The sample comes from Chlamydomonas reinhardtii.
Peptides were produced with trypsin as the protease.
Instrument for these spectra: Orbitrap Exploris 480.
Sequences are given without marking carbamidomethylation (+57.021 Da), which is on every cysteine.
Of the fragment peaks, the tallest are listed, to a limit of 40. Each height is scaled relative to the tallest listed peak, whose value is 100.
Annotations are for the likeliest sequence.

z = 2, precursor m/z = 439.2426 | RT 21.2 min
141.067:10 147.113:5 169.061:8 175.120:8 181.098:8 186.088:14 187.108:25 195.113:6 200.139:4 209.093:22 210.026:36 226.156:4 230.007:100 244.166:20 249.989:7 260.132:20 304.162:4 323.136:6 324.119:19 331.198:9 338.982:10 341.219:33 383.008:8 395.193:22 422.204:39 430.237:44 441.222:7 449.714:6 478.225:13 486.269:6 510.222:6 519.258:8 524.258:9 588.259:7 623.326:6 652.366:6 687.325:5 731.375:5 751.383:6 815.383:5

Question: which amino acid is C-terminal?
The residue is lysine (K).

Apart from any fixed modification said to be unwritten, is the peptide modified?
No reportable modification.

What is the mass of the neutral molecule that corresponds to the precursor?
876.471 Da, from (m/z − 1.00728) × 2.

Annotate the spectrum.
m/z 147.113: y1
m/z 209.093: b2-NH3
m/z 226.156: y2-H2O
m/z 244.166: y2
m/z 323.136: b3-H2O
m/z 324.119: b3-NH3
m/z 341.219: y3
m/z 422.204: b4-H2O
m/z 430.237: prec-H2O++
m/z 519.258: b5-H2O
m/z 652.366: y6
m/z 731.375: b7

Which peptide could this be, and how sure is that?
  QPDVPPPK, 98%

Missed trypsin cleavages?
Missed cleavages: none.

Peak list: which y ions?
y1, y2, y3 and y6.

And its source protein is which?
Lhc-like protein Lhl2 (Lhl2, Q5W9T3), residues 52 to 59.

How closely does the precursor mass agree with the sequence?
Taking 439.2425 as the calculated m/z, the error equals +0.1 ppm.